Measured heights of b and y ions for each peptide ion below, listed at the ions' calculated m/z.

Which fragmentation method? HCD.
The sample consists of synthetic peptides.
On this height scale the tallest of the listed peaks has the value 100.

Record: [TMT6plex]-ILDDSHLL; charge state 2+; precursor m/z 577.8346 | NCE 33
910.48=10 b6
773.42=72 b5
686.39=31 b4
584.30=2 y5
571.37=9 b3
512.29=21 b7²⁺
469.28=6 y4
456.34=2 b2
455.75=100 b6²⁺
382.24=4 y3
343.25=5 b1
245.19=7 y2

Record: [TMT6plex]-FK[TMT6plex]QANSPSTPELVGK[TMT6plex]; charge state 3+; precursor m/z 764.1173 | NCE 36
1156.68=4 y9
1134.67=5 b6
1059.62=3 y8
1047.64=6 b5
972.59=3 y7
933.59=3 b4
929.53=1 b13²⁺
879.99=4 b12²⁺
871.55=41 y6
862.56=4 b3
823.45=12 b11²⁺
774.49=9 y5
734.50=4 b2
710.40=19 b9²⁺
679.38=5 y11²⁺
659.88=28 b8²⁺
645.45=26 y4
616.36=4 b7²⁺
578.84=2 y9²⁺
567.84=54 b6²⁺
532.37=53 y3
524.32=50 b5²⁺
486.80=2 y7²⁺
467.30=16 b4²⁺
436.28=12 y6²⁺
433.30=100 y2
431.78=15 b3²⁺
377.24=7 b1
376.28=22 y1
367.75=7 b2²⁺

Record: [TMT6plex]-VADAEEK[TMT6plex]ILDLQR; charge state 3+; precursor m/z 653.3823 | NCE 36
1629.90=2 y12
892.51=18 b12²⁺
844.42=7 b6
828.48=13 b11²⁺
815.45=22 y12²⁺
779.94=6 y11²⁺
771.94=100 b10²⁺
757.46=6 y6
722.42=43 y10²⁺
715.38=11 b5
714.43=13 b9²⁺
686.90=3 y9²⁺
657.89=20 b8²⁺
644.37=9 y5
622.38=15 y8²⁺
601.35=30 b7²⁺
586.34=8 b4
557.86=13 y7²⁺
531.29=6 y4
515.30=47 b3
416.26=98 y3
400.28=8 b2
329.24=23 b1
303.18=5 y2
175.12=45 y1

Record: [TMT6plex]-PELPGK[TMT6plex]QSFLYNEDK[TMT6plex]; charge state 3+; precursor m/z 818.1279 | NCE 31
1372.69=9 y9
1244.64=13 y8
1157.60=9 y7
1063.58=4 y14²⁺
1039.05=67 b14²⁺
1010.54=15 y6
999.06=38 y13²⁺
981.54=17 b13²⁺
942.52=100 y12²⁺
917.02=17 b12²⁺
897.45=39 y5
865.48=5 y10²⁺
860.00=30 b11²⁺
778.47=48 b10²⁺
734.39=25 y4
723.42=5 b5
721.92=46 b9²⁺
648.39=26 b8²⁺
620.35=9 y3
604.87=18 b7²⁺
569.35=51 b3
540.84=14 b6²⁺
491.30=18 y2
456.27=55 b2
376.28=87 y1

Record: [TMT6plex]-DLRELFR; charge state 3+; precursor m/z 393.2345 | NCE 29
564.31=4 y4
502.29=3 b6²⁺
458.28=2 b2
435.27=3 y3
428.76=3 b5²⁺
417.25=100 y6²⁺
372.22=2 b4²⁺
345.20=44 b1
322.19=3 y2
307.69=2 b3²⁺
175.12=5 y1

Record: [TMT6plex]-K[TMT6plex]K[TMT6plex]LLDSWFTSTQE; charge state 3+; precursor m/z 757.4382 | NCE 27
1062.13=13 b12²⁺
998.10=55 b11²⁺
985.43=1 y8
947.57=62 b10²⁺
904.06=86 b9²⁺
853.53=92 b8²⁺
780.00=54 b7²⁺
712.31=6 y6
686.96=13 b6²⁺
643.44=100 b5²⁺
587.43=1 b1
585.93=8 b4²⁺
565.25=13 y5
529.39=3 b3²⁺
472.85=3 b2²⁺
464.20=11 y4
377.17=28 y3
276.12=51 y2
148.06=17 y1

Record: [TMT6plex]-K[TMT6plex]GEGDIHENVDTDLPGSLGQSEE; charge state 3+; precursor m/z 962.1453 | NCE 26
1304.67=1 b21²⁺
1261.15=5 b20²⁺
1197.12=6 b19²⁺
1168.61=12 b18²⁺
1112.07=10 b17²⁺
1068.55=7 b16²⁺
1058.62=1 b6
1040.04=3 b15²⁺
1016.49=6 y10
991.52=100 b14²⁺
945.54=3 b5
934.97=59 b13²⁺
903.41=54 y9
877.46=5 b12²⁺
826.94=16 b11²⁺
806.35=2 y8
769.42=11 b10²⁺
749.33=2 y7
719.89=5 b9²⁺
662.87=6 b8²⁺
662.30=6 y6
598.35=4 b7²⁺
549.22=8 y5
529.82=1 b6²⁺
492.19=3 y4
473.27=6 b5²⁺
387.25=1 b3²⁺
364.14=9 y3
277.10=3 y2
148.06=3 y1

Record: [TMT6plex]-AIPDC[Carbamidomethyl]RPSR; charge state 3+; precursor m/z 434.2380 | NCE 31
626.37=38 b4
563.80=1 b8²⁺
520.28=1 b7²⁺
471.76=1 b6²⁺
444.21=1 y7²⁺
414.29=15 b2
359.20=9 y3
338.17=100 y5²⁺
301.21=7 b1
175.12=4 y1

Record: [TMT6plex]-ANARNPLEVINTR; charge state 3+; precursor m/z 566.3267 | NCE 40
1194.68=5 b9
1095.61=10 b8
1055.58=16 y9
941.54=53 y8
844.49=18 y7
761.93=9 b12²⁺
756.43=2 b5
731.40=52 y6
711.41=19 b11²⁺
698.89=4 y12²⁺
654.39=12 b10²⁺
642.39=8 b4
641.86=3 y11²⁺
606.35=3 y10²⁺
602.36=39 y5
597.84=40 b9²⁺
548.31=100 b8²⁺
486.29=30 b3
483.79=13 b7²⁺
427.25=6 b6²⁺
415.25=30 b2
390.21=14 y3
378.72=30 b5²⁺
321.70=58 b4²⁺
301.21=15 b1
276.17=11 y2
175.12=59 y1